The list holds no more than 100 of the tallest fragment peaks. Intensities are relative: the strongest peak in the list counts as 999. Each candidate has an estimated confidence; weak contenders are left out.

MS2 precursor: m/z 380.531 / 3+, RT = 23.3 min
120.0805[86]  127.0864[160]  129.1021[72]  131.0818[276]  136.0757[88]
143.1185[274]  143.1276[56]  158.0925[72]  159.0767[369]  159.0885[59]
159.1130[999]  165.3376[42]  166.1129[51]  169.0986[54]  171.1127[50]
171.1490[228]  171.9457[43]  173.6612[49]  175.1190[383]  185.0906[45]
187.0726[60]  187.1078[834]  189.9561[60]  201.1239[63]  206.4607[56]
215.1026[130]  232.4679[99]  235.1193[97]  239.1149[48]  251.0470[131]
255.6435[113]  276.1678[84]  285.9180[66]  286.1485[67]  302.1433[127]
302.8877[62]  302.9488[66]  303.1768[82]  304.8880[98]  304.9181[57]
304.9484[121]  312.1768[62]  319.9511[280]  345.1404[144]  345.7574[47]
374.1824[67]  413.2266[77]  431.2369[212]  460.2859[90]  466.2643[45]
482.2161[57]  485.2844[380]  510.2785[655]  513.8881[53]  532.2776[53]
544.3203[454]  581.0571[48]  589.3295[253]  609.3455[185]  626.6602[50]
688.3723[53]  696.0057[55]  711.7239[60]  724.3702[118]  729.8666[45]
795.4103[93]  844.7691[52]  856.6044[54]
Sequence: SVSAADVPHTR
Probability correct: 99%
Modifications: none
Calculated mass: 1138.5731 Da
Share of listed intensity explained: 39%
Cleavages seen: 8 of 10
Source protein: Lankamycin synthase (PTSG_07899, F2UGN1)
Location: 2150-2160
Organism: Salpingoeca rosetta
Peak annotations: y1 (175.12), y2 (276.17), y3 (413.23), y4 (510.28), y4 2+ (255.64), y5 (609.35), y6 (724.37), y7 (795.41), b2 (187.11), y1-NH3 (158.09), b2-H2O (169.10), a2 (159.11), internal SAAD (345.14)

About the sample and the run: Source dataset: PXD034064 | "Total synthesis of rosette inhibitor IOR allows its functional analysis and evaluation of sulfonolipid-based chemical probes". Protease: trypsin.